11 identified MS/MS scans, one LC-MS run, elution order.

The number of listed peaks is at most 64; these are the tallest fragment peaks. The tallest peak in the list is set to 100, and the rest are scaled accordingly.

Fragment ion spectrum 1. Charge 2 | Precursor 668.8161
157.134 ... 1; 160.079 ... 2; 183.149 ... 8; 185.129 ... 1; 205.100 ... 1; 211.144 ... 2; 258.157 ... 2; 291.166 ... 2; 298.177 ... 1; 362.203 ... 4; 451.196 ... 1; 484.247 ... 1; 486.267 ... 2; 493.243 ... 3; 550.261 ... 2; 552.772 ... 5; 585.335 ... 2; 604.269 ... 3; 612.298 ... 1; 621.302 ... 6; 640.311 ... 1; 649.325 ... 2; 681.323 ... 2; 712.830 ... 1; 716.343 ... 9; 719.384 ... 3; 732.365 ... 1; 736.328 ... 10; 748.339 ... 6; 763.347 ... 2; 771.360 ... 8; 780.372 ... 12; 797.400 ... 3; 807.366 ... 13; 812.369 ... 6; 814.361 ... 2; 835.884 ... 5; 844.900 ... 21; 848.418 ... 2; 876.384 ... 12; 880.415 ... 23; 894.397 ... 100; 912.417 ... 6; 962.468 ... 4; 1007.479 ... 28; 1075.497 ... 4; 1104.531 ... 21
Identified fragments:
291.166,y3
362.203,y4
493.243,y5
621.302,y6
736.328,y7
807.366,y8
894.397,y9
1007.479,y10
1104.531,y11
552.772,y11^2
604.269,y6-17
876.384,y9-18
205.100,a2
183.149,int. PI-28
211.144,int. PI
298.177,int. PIS
612.298,int. PISADQ
Leading candidate: MTPISADQMAGSK
Posterior probability: 0.99
Lower-ranked matches: none in contention
Elemental formula: C54H93N15O20S2
Intensity explained: 61%

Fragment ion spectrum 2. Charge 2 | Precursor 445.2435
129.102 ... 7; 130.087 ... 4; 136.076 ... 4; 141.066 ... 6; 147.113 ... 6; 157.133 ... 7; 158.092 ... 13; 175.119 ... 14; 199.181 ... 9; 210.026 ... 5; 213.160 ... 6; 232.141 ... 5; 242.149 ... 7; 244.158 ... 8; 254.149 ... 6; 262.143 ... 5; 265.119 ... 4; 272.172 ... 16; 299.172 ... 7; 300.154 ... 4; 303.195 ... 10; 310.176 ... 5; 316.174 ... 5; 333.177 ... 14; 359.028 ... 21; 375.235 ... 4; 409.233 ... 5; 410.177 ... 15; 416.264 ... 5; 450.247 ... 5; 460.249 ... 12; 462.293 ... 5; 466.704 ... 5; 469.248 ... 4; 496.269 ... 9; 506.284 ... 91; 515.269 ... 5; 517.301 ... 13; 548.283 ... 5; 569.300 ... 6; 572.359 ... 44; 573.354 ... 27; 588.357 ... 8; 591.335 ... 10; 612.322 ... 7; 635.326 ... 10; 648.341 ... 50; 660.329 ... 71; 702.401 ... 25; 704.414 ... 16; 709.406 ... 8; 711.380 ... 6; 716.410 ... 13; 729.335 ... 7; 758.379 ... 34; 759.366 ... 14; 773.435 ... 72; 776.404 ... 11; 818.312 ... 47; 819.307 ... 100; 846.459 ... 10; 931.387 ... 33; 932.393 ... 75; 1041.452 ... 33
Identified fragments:
147.113,y1
262.143,y2
333.177,y3
517.301,y5
648.341,y6
776.404,y7
242.149,b2
129.102,y1-18
130.087,y1-17
758.379,y7-18
759.366,y7-17
Leading candidate: LQMAIADK
Posterior probability: 0.90
Lower-ranked matches: none in contention
Elemental formula: C38H68N10O12S
Intensity explained: 15%

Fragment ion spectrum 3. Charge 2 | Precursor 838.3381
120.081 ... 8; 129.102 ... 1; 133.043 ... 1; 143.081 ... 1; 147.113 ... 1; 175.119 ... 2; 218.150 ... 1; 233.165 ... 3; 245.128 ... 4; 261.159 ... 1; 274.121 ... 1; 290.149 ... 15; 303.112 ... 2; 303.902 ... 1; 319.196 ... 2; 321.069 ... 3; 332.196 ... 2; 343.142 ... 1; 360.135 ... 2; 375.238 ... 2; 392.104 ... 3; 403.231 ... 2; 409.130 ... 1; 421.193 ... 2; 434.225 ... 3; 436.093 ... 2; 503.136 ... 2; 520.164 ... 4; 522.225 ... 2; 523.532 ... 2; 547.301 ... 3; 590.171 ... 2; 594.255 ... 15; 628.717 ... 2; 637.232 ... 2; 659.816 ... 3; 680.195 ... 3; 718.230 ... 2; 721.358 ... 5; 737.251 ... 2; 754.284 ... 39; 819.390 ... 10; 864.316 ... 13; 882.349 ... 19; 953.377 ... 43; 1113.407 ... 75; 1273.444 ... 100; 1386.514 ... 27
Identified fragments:
147.113,y1
218.150,y2
319.196,y3
434.225,y4
594.255,y5
754.284,y6
882.349,y7
953.377,y8
1113.407,y9
1273.444,y10
637.232,y10^2
1386.514,y11
143.081,b2
290.149,b3
403.231,b4
129.102,y1-18
737.251,y6-17
628.717,y10-17^2
375.238,a4
233.165,int. FL-28
261.159,int. FL
274.121,int. LC(+57.02)
321.069,int. C(+57.02)C(+57.02)
332.196,int. AFL
360.135,int. C(+57.02)AQ
392.104,int. C(+57.02)C(+57.02)A
421.193,int. FLC(+57.02)
436.093,int. C(+57.02)C(+57.02)D
520.164,int. C(+57.02)C(+57.02)AQ
120.081,F immonium
133.043,C(cam) immonium
Leading candidate: AAFLC(+57.02)C(+57.02)AQC(+57.02)C(+57.02)DTAK
Posterior probability: 0.99
Lower-ranked matches: none in contention
Elemental formula: C66H106N20O23S4
Intensity explained: 87%

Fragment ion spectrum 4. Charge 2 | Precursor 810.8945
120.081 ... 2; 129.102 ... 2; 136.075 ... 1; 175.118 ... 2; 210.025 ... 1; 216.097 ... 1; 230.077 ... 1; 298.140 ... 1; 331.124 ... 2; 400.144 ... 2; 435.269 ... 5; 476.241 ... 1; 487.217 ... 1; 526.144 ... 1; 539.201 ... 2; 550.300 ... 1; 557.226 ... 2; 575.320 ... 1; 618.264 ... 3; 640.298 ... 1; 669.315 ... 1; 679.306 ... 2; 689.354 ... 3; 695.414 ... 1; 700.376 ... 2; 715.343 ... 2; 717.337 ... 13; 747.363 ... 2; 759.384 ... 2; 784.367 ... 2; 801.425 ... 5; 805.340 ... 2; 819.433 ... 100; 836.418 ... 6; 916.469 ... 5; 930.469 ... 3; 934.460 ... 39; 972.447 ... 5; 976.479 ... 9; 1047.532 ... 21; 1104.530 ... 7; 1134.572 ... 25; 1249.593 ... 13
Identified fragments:
175.118,y1
435.269,y3
550.300,y4
819.433,y7
934.460,y8
1047.532,y9
1134.572,y10
1249.593,y11
487.217,b5
801.425,y7-18
557.226,b6-17
669.315,b7-18
129.102,a2
216.097,int. TN
230.077,int. ND
331.124,int. TND
120.081,F immonium
Leading candidate: GVTNDSIDPTADFLR
Posterior probability: 0.99
Lower-ranked matches: none in contention
Elemental formula: C69H109N19O26
Intensity explained: 74%

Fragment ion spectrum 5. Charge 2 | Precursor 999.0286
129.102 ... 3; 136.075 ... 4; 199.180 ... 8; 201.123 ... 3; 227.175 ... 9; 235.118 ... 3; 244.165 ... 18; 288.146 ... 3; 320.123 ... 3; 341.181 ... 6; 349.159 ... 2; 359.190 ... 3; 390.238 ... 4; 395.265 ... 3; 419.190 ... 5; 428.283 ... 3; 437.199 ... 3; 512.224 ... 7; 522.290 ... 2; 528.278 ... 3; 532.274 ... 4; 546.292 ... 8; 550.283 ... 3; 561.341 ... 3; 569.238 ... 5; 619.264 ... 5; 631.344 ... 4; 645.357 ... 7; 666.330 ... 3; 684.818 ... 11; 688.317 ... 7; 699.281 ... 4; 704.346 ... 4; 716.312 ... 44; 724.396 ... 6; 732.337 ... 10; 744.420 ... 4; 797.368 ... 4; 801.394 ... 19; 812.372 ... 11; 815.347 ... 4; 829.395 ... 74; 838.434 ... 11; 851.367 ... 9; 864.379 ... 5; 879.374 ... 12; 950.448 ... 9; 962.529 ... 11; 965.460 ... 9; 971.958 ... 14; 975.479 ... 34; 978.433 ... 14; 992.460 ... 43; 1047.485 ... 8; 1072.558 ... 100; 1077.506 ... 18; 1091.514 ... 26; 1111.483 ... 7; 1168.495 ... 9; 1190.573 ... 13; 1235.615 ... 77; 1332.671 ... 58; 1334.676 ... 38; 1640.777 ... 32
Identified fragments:
244.165,y2
561.341,y5
724.396,y6
838.434,y7
1072.558,y9
1235.615,y10
1334.676,y11
227.175,b2
390.238,b3
129.102,y1-18
528.278,y9-17^2
546.292,b5-18
645.357,b6-18
744.420,b7-18
199.180,a2
349.159,int. PHN
437.199,int. YSSV
512.224,int. YPHN
716.312,int. PHNYGF
136.075,Y immonium
Leading candidate: ILYSSVVYPHNYGFIPK
Posterior probability: 0.99
Lower-ranked matches: none in contention
Elemental formula: C98H141N21O24
Intensity explained: 40%

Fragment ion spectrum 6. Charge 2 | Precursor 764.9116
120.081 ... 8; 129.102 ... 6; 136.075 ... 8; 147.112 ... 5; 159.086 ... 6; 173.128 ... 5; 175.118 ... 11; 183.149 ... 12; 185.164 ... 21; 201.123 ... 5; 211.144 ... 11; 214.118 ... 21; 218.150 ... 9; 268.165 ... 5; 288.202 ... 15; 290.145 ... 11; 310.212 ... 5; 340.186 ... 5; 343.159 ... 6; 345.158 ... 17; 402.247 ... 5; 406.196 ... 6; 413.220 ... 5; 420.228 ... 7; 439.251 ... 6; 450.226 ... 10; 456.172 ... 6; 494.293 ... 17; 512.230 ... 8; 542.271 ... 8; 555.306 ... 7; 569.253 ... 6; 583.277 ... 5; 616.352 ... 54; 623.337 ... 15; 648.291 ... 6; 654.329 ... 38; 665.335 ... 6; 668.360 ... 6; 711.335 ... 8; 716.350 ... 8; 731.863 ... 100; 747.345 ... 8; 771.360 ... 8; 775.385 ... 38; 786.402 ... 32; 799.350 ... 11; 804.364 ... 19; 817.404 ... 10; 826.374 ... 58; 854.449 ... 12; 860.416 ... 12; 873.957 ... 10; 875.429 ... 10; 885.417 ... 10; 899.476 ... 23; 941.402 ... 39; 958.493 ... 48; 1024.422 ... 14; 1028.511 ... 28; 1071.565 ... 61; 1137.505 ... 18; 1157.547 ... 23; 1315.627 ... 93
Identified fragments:
147.112,y1
218.150,y2
420.228,y4
616.352,y6
958.493,y9
214.118,b2
345.158,b3
129.102,y1-18
201.123,y2-17
Leading candidate: VNMILDNLPVAMAK
Posterior probability: 0.90
Lower-ranked matches: none in contention
Elemental formula: C67H117N17O19S2
Intensity explained: 15%

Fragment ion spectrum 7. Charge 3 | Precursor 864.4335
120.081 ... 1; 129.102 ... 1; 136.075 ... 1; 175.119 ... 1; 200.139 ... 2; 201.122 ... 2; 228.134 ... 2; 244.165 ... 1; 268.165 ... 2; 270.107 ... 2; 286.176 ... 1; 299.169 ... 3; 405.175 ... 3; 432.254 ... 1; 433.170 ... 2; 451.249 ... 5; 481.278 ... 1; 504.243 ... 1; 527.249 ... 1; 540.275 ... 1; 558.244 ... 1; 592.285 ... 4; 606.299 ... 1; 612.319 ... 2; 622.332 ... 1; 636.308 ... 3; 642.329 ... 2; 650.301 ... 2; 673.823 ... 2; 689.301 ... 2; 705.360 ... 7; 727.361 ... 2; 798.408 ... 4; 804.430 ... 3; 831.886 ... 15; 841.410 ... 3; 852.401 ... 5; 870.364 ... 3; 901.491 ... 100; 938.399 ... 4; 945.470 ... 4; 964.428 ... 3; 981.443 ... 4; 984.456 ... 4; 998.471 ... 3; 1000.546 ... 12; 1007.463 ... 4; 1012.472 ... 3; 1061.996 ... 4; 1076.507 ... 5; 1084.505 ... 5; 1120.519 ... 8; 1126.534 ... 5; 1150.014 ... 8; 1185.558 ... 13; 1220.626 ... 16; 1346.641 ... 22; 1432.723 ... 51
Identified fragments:
175.119,y1
432.254,y4
592.285,y5
705.360,y6
804.430,y7
901.491,y8
451.249,y8^2
1000.546,y9
1220.626,y11
1432.723,y13
228.134,b2
299.169,b3
200.139,a2
201.122,int. TV
270.107,int. PDG
433.170,int. PDGY
136.075,Y immonium
Leading candidate: NIAM(+15.99)TVGNDVQPDGYVPVIC(+57.02)GLSR
Posterior probability: 0.90
Lower-ranked matches: none in contention
Elemental formula: C110H179N31O37S2
Intensity explained: 58%

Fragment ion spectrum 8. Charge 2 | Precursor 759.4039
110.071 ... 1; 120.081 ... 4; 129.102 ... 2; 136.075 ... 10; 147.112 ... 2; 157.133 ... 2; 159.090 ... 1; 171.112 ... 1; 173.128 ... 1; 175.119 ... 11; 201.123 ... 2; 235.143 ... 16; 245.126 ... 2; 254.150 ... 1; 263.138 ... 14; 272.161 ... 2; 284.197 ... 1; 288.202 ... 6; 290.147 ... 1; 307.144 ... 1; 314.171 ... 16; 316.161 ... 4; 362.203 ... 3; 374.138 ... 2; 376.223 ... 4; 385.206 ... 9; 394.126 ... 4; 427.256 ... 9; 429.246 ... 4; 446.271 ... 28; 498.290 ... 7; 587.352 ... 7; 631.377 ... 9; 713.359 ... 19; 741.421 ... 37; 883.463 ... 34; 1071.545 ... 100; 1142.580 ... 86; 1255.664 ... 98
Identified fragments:
175.119,y1
290.147,y2
713.359,y5
883.463,y7
1071.545,y9
1142.580,y10
1255.664,y11
263.138,b2
376.223,b3
245.126,b2-18
429.246,b4-18
235.143,a2
171.112,int. GI
254.150,int. LAS-18
272.161,int. LAS
284.197,int. VLA
120.081,F immonium
136.075,Y immonium
Leading candidate: YVLASTGIYLFDR
Posterior probability: 0.99
Lower-ranked matches: none in contention
Elemental formula: C72H108N16O20
Intensity explained: 73%

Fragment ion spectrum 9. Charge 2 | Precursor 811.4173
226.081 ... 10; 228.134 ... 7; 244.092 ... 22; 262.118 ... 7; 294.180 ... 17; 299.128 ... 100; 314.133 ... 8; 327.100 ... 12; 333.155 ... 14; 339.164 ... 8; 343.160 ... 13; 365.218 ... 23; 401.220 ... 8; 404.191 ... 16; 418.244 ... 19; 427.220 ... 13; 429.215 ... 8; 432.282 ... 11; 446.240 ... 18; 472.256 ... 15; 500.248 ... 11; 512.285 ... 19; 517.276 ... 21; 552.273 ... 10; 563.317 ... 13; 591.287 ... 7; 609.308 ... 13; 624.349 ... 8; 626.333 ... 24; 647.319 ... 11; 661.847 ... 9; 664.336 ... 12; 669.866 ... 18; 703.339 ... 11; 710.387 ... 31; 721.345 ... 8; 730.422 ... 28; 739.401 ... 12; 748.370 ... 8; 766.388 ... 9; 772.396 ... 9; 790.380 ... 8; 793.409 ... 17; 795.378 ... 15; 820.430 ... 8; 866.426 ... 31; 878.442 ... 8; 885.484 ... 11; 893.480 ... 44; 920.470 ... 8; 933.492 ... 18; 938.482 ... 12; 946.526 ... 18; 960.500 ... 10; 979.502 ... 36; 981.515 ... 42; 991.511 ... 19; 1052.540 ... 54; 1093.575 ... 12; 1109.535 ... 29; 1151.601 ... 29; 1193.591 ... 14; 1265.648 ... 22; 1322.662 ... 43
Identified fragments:
432.282,y4
563.317,y5
710.387,y6
1052.540,y9
1151.601,y10
1265.648,y11
244.092,b2
226.081,b2-18
339.164,b3-18
552.273,b5-18
Leading candidate: ENINVNEVFMTIAK
Posterior probability: 0.99
Lower-ranked matches: none in contention
Elemental formula: C71H116N18O23S
Intensity explained: 18%

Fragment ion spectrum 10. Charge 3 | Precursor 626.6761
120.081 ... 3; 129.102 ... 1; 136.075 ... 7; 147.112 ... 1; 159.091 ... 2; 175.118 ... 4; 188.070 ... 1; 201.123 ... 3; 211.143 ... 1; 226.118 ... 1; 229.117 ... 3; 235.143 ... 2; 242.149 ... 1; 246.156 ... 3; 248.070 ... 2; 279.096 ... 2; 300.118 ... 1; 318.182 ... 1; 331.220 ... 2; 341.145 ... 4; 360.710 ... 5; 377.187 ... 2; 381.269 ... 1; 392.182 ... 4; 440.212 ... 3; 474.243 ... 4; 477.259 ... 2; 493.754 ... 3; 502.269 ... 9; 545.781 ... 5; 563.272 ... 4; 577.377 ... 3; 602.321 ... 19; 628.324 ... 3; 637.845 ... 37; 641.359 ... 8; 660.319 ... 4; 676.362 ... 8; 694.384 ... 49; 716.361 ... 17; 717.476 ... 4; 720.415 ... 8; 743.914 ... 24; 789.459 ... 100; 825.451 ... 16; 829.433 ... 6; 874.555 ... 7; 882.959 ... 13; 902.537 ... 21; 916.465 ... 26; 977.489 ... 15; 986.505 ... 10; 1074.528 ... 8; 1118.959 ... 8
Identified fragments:
175.118,y1
331.220,y2
720.415,y5
360.710,y5^2
502.269,y8^2
545.781,y9^2
602.321,y10^2
637.845,y11^2
694.384,y12^2
743.914,y13^2
825.451,y14^2
882.959,y15^2
229.117,b2
392.182,b3
986.505,y8-17
493.754,y8-17^2
201.123,a2
279.096,int. DY
120.081,F immonium
136.075,Y immonium
Leading candidate: LDYVLALSPADFLERR
Posterior probability: 0.99
Lower-ranked matches: none in contention
Elemental formula: C86H136N22O25
Intensity explained: 45%

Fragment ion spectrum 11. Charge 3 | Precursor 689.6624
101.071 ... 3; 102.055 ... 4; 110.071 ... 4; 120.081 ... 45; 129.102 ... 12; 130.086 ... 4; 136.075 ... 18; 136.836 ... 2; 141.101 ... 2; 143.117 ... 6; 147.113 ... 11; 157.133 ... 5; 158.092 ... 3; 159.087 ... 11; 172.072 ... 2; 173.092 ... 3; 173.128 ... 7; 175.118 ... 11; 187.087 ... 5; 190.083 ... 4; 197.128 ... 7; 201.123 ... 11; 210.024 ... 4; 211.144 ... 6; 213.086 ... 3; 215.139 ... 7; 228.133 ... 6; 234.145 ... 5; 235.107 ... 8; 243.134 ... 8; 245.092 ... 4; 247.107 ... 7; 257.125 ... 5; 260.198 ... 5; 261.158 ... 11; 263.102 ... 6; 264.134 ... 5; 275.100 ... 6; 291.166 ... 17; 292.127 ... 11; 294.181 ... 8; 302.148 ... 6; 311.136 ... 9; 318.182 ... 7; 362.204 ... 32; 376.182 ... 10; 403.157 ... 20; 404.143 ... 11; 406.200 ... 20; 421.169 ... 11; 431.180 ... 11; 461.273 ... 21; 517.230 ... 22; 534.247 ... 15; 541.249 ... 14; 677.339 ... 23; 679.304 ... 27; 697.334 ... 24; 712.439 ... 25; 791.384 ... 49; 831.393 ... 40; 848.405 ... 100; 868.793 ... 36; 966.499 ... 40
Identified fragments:
147.113,y1
234.145,y2
291.166,y3
362.204,y4
461.273,y5
677.339,y7
791.384,y8
848.405,y9
292.127,b2
421.169,b3
534.247,b4
129.102,y1-18
130.086,y1-17
173.092,y4-17^2
831.393,y9-17
275.100,b2-17
403.157,b3-18
404.143,b3-17
517.230,b4-17
679.304,b5-18
101.071,a1
264.134,a2
172.072,int. GN
215.139,int. EL-28
228.133,int. VAG
235.107,int. DF-28
243.134,int. EL
261.158,int. FL
263.102,int. DF
311.136,int. YF
376.182,int. FLD
102.055,E immonium
120.081,F immonium
136.075,Y immonium
Leading candidate: QYELYFLDFGNTDVAGSK
Posterior probability: 0.99
Lower-ranked matches: none in contention
Elemental formula: C95H135N21O31
Intensity explained: 66%

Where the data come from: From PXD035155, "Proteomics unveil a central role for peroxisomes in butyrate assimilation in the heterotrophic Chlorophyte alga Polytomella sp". Sample from Polytomella sp. SAG 198.80. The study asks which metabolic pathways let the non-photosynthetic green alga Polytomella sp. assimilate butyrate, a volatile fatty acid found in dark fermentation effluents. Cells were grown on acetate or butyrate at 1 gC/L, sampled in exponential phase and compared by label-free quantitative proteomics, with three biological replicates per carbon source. The sample: strain: SAG 198.80; material: cells; medium: HBP medium with butyrate (1 gC/L); time: exponential growth phase. Enzymatic digestion was performed using trypsin. Spectrometer: Q Exactive HF.